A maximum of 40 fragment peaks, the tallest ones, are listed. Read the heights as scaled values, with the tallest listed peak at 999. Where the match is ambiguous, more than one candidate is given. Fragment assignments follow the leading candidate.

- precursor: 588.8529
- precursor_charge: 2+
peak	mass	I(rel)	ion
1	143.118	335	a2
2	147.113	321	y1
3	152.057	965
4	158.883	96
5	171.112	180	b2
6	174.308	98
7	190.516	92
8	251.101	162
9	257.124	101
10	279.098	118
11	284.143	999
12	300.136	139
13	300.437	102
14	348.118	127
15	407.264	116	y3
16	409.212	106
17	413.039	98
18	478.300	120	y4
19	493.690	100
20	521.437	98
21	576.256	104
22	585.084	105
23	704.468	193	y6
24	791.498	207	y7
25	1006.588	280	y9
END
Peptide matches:
#1 VANTSLIALFK	0.99
Bond coverage: 6 of 10
Protein: Small ribosomal subunit protein uS12 (rps-23, Q19877)
Organism: Caenorhabditis elegans
Observed mass: 1175.691 Da

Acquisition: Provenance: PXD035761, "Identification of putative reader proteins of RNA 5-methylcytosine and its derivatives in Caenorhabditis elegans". The sample analysed here came from Caenorhabditis elegans. Conditions of this sample: material: whole worm lysate, RNA bait pulldown; time: gravid adult; medium: NGM plates with E. coli HB101. Proteins were cut into peptides with trypsin. The spectra were recorded on Q Exactive. Multiply charged fragments may be listed at their singly charged m/z, since the data were charge-deconvoluted.